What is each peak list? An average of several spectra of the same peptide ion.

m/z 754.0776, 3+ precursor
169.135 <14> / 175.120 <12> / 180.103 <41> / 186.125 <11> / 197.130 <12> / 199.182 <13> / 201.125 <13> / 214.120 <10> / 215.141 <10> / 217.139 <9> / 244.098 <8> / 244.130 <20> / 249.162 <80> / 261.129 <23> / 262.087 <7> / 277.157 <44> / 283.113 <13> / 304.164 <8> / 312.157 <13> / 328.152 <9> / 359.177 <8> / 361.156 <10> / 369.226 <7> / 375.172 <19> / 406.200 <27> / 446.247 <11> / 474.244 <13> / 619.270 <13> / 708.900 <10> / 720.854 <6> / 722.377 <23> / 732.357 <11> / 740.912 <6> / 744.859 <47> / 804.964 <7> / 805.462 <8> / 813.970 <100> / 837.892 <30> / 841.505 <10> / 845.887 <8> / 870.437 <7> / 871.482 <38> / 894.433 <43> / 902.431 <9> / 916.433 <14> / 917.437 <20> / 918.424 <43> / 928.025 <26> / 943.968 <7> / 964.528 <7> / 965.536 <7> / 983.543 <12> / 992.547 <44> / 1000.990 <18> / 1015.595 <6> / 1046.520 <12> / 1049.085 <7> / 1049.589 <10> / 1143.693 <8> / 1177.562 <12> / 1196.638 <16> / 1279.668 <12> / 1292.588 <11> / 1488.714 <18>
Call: YLEIDPLSADKTQLREVAAK
Certainty: high
Modifications: none; Formula: C100H166N26O33; Calculated monoisotopic mass: 2259.2111 Da; Intensity explained: 38%; Bonds covered: 8 of 19; From protein: Elongation factor P--(R)-beta-lysine ligase (epmA, P0A8N7)
Peak labels: 201.125 y(2)-NH3; 249.162 a(2); 277.157 b(2); 406.200 b(3); 708.900 y(13)++; 804.964 y(15)-H2O++; 805.462 y(15)-NH3++; 813.970 y(15)++; 871.482 y(16)++; 928.025 y(17)++; 983.543 y(18)-H2O++; 992.547 y(18)++; 1015.595 y(9); 1049.085 y(19)++; 1049.589 y(19)++ isotope; 1143.693 y(10)

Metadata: Species sampled: Escherichia coli. Frag. method: HCD.